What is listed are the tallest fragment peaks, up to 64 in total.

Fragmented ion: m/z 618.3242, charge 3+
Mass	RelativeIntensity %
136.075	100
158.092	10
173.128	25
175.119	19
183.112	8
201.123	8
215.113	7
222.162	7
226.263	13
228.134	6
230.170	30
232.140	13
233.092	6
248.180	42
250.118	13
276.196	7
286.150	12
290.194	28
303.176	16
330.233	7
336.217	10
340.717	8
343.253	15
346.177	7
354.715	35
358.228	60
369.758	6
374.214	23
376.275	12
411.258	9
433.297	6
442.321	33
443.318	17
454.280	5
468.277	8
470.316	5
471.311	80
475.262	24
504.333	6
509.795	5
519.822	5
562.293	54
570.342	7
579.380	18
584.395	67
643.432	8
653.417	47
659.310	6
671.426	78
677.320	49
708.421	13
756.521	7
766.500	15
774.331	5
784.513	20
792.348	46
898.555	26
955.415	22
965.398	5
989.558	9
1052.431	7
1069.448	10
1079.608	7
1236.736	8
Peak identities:
m/z 175.119: y1
m/z 232.140: y2
m/z 303.176: y3
m/z 374.214: y4
m/z 475.262: y5
m/z 562.293: y6
m/z 677.320: y7
m/z 792.348: y8
m/z 955.415: y9
m/z 1069.448: y10
m/z 358.228: b1
m/z 471.311: b2
m/z 584.395: b3
m/z 671.426: b4
m/z 784.513: b5
m/z 898.555: b6
m/z 158.092: y1-NH3
m/z 215.113: y2-NH3
m/z 286.150: y3-NH3
m/z 659.310: y7-H2O
m/z 774.331: y8-H2O
m/z 1052.431: y10-NH3
m/z 653.417: b4-H2O
m/z 766.500: b5-H2O
m/z 330.233: a1
m/z 443.318: a2
m/z 643.432: a4
m/z 756.521: a5
m/z 173.128: internal-LS-CO
m/z 183.112: internal-LS-H2O
m/z 201.123: internal-LS
m/z 228.134: internal-LN
m/z 136.075: imm. Y
m/z 230.170: whole tag
Interpretation: [TMT6plex]-QILSLNYDDSTAAGR (prob. 99%)
Modified residues: a TMT 6/10/11-plex tag on the N-terminus; Elemental formula: C76[13C]4H130N21[15N]O28; Precursor error: -1.2 ppm; Matched intensity: 72%; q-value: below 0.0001; Source protein: WASH complex subunit 5 (WASHC5, Q12768); Precursor neutral mass: 1851.951 Da

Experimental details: The material is from Homo sapiens. Sample details: strain: SaOS-2; material: osteosarcoma cells; tmt mix: MST4 overexpression and empty vector control, three replicates each. The sample was digested using trypsin. Instrument: Orbitrap Fusion (fragmentation by HCD).